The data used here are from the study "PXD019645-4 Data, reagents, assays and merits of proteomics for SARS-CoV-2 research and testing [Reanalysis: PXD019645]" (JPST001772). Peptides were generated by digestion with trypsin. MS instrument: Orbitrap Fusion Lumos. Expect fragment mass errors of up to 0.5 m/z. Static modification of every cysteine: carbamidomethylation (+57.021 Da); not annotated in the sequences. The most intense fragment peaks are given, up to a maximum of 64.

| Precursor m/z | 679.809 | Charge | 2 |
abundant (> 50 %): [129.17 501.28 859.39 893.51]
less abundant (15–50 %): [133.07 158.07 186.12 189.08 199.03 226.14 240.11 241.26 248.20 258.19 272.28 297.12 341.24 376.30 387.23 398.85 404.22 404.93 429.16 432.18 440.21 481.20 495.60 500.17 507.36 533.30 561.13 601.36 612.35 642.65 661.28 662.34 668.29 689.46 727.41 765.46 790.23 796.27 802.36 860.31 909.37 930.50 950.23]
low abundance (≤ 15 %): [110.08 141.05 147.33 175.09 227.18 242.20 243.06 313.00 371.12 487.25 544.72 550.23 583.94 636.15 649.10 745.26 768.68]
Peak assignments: 175.09: y1 +R, 272.28: y2 +P, 432.18: y3 +C, 561.13: y4 +E, 689.46: y5 +Q, 802.36: y6 +L, 859.39: y7 +G, 930.50: y8 +A, 186.12: b2 +AN, 429.16: b4 +EN, 500.17: b5 +A, 297.12: b3-H2O, 909.37: b9-H2O, 158.07: a2 or y1-NH3, 860.31: y7 M+1
First choice: ANENAGLQECPR (99%)
Monoisotopic mass: 1357.6045 Da; Matched intensity: 27%; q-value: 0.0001; Neutral mass: 1357.603 Da; Residues the ladder does not order: A1-N2, E3-N4